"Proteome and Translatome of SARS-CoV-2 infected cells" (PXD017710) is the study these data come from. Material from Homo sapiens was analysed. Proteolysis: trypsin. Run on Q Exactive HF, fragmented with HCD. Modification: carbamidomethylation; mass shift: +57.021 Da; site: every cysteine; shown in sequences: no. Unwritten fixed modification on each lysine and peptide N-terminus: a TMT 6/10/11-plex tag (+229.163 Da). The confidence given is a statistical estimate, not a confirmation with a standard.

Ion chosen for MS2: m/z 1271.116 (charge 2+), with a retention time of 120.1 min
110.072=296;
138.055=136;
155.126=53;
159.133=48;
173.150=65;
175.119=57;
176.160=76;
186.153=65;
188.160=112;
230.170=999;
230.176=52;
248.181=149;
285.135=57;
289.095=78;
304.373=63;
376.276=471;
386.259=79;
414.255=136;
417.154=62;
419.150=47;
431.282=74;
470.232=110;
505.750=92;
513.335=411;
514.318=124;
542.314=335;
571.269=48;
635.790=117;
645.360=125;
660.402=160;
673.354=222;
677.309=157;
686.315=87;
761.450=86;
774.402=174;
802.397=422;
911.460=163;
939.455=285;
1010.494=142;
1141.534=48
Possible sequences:
* PSQMEHAMETMMFTFHK (prob. 0.99)
PTMs: only the fixed ones; Chemical formula: C106[13C]8H175N25[15N]2O30S4; Calculated monoisotopic mass: 2540.2090 Da; Cleavages seen: 13 of 16
Annotation: 376.276 y1, 513.335 y2, 660.402 y3, 761.450 y4, 414.255 b2, 542.314 b3, 673.354 b4, 802.397 b5, 939.455 b6, 1010.494 b7, 1141.534 b8, 571.269 b8++, 635.790 b9++, 686.315 b10++, 677.309 b10-H2O++, 386.259 a2, 514.318 a3, 645.360 a4, 774.402 a5, 911.460 a6, 285.135 int FH, 110.072 immonium H, 230.170 cleaved tag